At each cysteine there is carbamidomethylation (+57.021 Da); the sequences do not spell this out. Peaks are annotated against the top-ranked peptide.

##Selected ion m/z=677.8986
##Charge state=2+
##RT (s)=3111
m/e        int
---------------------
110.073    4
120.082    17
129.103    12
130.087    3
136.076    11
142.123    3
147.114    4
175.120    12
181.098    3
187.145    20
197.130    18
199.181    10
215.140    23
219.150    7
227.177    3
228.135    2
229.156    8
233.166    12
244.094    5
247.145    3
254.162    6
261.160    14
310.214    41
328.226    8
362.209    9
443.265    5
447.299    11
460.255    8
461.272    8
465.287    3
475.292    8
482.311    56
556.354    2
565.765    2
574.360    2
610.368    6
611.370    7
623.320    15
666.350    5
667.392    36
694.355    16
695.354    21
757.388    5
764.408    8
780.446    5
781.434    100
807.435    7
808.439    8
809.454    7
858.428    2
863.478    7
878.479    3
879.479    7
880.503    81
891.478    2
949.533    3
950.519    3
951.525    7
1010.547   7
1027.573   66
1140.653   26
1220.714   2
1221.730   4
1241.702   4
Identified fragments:
ion	m/z
y2	229.156
y4	482.311
y5	610.368
y6	667.392
y7	781.434
y8	880.503
y9	1027.573
y10	1140.653
y11	1241.702
b2	215.140
b3	328.226
b4	475.292
b5	574.360
y4-NH3	465.287
y7-NH3	764.408
y8-NH3	863.478
y9-NH3	1010.547
b2-H2O	197.130
b3-H2O	310.214
b5-H2O	556.354
a2	187.145
a4	447.299
int. FV-CO	219.150
int. LF-CO	233.166
int. FV	247.145
int. PR	254.162
int. LF	261.160
int. TLF	362.209
immonium F	120.082
Sequence: LTLFVNGQPRPL [very strong]
Mods: none; Intensity explained: 73%; Protein: Protein TFG (TFG, Q92734); Precursor neutral mass: 1353.783 Da

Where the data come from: The sample was prepared from Homo sapiens. For these spectra the fragmentation method was HCD.